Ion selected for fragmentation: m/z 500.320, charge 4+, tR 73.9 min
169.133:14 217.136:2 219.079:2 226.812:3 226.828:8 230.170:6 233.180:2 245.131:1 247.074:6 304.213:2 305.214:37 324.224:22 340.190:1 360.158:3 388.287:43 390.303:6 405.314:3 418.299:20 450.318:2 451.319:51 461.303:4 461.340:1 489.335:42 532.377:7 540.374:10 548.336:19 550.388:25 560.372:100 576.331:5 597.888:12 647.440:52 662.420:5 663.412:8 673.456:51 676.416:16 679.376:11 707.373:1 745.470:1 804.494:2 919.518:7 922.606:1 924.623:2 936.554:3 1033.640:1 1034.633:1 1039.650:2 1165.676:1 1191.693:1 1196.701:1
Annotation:
m/z 451.32: y1
m/z 550.39: y2
m/z 647.44: y3
m/z 324.22: y3²⁺
m/z 540.37: y4²⁺
m/z 597.89: y5²⁺
m/z 663.41: y6²⁺
m/z 418.30: b1
m/z 489.34: b2
m/z 560.37: b3
m/z 673.46: b4
m/z 804.49: b5
m/z 919.52: b6
m/z 676.42: b7²⁺
m/z 390.30: a1
m/z 461.34: a2
m/z 532.38: a3
m/z 217.14: int LM-CO
m/z 219.08: int MD-CO
m/z 245.13: int LM
m/z 247.07: int MD
m/z 360.16: int LMD
m/z 548.34: int DK[TMTpro]
m/z 679.38: int MDK[TMTpro]
m/z 305.21: tag ion
Sequence: [TMTpro]-IAALMDK[TMTpro]PVK[TMTpro], 99%
Molecular formula: C73[13C]21H163N15[15N]6O22S
Monoisotopic mass: 1997.2529 Da
Matched intensity: 82%
Bonds covered: 9 of 9
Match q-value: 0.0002
Neutral mass: 1997.251 Da

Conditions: Enzymatic digestion was performed using trypsin. Note that the instrument was Orbitrap Fusion Lumos.